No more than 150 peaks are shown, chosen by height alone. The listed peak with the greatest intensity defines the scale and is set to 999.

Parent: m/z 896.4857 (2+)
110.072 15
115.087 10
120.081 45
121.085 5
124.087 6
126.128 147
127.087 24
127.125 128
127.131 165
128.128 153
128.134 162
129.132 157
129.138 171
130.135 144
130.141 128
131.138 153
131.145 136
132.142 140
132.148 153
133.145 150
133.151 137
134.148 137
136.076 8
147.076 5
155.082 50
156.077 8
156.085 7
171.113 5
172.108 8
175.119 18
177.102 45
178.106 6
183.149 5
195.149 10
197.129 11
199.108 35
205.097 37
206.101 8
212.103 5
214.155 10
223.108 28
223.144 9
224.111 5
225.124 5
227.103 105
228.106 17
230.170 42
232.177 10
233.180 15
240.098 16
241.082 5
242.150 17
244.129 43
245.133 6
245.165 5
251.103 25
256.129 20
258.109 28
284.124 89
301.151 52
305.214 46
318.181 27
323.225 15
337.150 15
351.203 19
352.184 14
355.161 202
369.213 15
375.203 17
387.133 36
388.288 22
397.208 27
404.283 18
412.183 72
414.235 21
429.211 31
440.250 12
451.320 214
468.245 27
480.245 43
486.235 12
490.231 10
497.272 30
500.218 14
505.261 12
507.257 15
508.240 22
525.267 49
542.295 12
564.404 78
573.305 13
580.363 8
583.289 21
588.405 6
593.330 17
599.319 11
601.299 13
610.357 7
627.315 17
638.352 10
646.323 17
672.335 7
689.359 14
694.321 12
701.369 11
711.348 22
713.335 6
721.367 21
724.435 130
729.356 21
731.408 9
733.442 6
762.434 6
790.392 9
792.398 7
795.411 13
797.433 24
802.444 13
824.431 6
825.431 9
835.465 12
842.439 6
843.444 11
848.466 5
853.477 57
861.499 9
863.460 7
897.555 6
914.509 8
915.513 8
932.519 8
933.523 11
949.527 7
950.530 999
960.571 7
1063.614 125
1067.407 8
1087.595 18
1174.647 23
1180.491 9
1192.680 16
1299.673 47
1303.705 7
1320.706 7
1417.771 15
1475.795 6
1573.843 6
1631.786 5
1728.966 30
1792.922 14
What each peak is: 120.081 F immonium | 121.085 F immonium 13C | 126.128 reporter ion | 127.087 internal GP-CO | 127.125 reporter ion | 127.131 reporter ion | 128.128 reporter ion | 128.134 reporter ion | 129.132 reporter ion | 129.138 reporter ion | 130.135 reporter ion | 130.141 reporter ion | 131.138 reporter ion | 131.145 reporter ion | 132.142 reporter ion | 132.148 reporter ion | 133.145 reporter ion | 133.151 reporter ion | 134.148 reporter ion | 155.082 internal GP | 156.085 internal GP 13C | 171.113 internal LG | 177.102 a2 | 178.106 a2 13C | 199.108 internal PE-CO | 205.097 b2 | 206.101 b2 13C | 214.155 internal QL-CO | 227.103 internal PE | 228.106 internal PE 13C | 240.098 internal EQ-H2O | 242.150 internal QL | 258.109 internal EQ | 284.124 internal GPE | 305.214 intact tag | 318.181 b3 | 337.150 internal PEQ-H2O | 355.161 internal PEQ | 375.203 b4 | 387.133 internal PEC(cam) | 397.208 internal LGPE | 412.183 internal GPEQ | 451.320 y1 | 468.245 internal PEQL | 500.218 internal LPEC(cam) | 564.404 y2 | 573.305 a6 | 583.289 b6-H2O | 601.299 b6 | 711.348 b7-H2O | 724.435 y3 | 729.356 b7 | 824.431 b8-H2O | 835.465 y4-H2O | 842.439 b8 | 853.477 y4 | 932.519 y5-H2O | 950.530 y5 | 1063.614 y6 | 1174.647 y7-NH3 | 1320.706 y8 | 1417.771 y9
Plausible peptides:
  GFLGPEQLPEC(cam)LK(tmtpro) 0.99
Mass error: +0.4 ppm | Bonds covered: 11 of 12 | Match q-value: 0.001 | Stretches of unproven order: G1-F2

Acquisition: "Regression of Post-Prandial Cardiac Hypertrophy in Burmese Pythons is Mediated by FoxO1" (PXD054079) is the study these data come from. The sample material stems from Python bivittatus. Sample conditions: material: heart ventricle tissue; mixed: pooled feeding timepoints (TMT multiplex). For digestion, trypsin was used. MS instrument: Q Exactive HF-X. Note that fragments of known charge are reported as if singly charged.